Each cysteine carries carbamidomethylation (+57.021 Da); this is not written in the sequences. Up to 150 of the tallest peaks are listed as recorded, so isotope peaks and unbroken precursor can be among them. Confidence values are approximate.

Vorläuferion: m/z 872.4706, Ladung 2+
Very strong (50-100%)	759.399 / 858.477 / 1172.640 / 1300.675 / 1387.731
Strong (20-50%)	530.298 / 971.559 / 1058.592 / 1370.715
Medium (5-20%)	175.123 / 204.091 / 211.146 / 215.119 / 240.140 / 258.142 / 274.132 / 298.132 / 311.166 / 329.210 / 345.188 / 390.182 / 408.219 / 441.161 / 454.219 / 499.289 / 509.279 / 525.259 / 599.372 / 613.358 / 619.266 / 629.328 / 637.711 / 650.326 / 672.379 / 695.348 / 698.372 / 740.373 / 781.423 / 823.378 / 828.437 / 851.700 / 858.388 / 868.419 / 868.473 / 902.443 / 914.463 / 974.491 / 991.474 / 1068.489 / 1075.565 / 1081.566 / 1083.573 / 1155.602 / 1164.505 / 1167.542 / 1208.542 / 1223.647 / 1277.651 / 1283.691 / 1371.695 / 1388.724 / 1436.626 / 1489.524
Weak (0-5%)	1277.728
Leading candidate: VASVSQNSIVSAAGNIAR - secure
Elemental formula: C72H126N24O26
Calculated mass: 1742.9275 Da
Mass error: -0.5 ppm
Matched intensity: 50%
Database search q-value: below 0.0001
Precursor neutral mass: 1742.927 Da
Order not fixed by the main ion series: V1-S3, G14-R18
Assigned peaks:
- 530.298: y(5)+
- 672.379: y(7)+
- 759.399: y(8)+
- 858.477: y(9)+
- 971.559: y(10)+
- 1058.592: y(11)+
- 1172.640: y(12)+
- 1300.675: y(13)+
- 1387.731: y(14)+
- 258.142: b(3)+
- 1155.602: y(12)-NH3+
- 1283.691: y(13)-NH3+
- 1370.715: y(14)-NH3+
- 1388.724: y(14)+ isotope

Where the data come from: Taxonomy: Sus scrofa domesticus. Sample conditions: material: spermatozoa. Proteins were subjected to digestion with trypsin. MS instrument: TripleTOF 5600.